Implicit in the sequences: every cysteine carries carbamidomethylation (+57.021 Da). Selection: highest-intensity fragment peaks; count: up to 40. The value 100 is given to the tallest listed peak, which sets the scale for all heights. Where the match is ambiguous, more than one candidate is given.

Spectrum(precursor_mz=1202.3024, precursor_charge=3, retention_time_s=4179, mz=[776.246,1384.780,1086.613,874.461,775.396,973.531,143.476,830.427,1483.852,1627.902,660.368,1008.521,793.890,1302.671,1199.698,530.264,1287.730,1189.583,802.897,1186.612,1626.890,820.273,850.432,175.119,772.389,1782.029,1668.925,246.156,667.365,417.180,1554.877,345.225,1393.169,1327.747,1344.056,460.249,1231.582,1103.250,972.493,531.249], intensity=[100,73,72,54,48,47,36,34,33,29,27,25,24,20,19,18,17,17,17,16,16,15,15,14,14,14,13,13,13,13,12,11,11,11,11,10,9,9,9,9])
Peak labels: no ion series assigned
Interpretation: none found

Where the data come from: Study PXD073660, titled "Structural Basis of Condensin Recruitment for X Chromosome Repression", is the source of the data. The analysed material came from Caenorhabditis elegans. Digestion enzyme: trypsin. Instrument = Orbitrap Ascend.